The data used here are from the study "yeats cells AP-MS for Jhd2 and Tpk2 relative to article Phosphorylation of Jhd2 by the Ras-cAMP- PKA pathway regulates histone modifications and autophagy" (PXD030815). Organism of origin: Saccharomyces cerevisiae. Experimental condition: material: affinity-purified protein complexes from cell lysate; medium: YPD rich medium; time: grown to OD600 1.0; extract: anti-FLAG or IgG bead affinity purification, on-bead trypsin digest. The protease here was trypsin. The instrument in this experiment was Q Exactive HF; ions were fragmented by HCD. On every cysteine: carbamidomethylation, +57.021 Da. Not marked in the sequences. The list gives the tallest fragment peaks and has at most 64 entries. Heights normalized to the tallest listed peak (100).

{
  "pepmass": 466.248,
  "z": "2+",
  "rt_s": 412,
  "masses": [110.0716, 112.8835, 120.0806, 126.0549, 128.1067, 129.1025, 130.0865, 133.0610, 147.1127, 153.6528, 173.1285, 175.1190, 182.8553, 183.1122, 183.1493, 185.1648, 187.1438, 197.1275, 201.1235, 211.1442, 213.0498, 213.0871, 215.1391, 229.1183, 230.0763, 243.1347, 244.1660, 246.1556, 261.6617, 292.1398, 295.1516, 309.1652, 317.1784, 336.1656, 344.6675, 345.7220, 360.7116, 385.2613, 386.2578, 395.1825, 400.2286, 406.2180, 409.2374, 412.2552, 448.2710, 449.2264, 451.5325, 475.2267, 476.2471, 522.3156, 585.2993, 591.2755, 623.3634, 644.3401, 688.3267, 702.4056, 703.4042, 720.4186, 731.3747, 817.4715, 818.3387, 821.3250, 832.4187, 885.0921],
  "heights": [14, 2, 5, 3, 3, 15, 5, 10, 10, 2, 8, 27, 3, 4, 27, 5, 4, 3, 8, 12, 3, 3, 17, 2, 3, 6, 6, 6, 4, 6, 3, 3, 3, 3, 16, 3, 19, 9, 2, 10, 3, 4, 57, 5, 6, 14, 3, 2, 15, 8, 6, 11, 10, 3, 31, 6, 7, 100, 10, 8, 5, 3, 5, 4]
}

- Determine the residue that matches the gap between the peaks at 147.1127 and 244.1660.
  The gap amounts to 97.0533; the matching residue is proline (P) at residue mass 97.0528.

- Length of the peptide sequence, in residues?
  Residue count: 9.

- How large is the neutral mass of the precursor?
  Neutral mass: 930.481 Da; formula: (m/z − 1.00728) × 2.

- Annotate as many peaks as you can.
  147.11 y1
244.17 y2
412.26 y4
644.34 y6
731.37 y7
832.42 y8
201.12 b2
688.33 b7
129.10 y1-H2O
130.09 y1-NH3
183.11 b2-H2O
173.13 a2

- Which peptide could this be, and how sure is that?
  - VTSMTPAPK (99%)

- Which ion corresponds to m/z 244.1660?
  The m/z 244.1660 peak is y2, meaning the last 2 residues (PK), charge 1+.

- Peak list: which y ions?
  y1, y2, y4, y6, y7 and y8.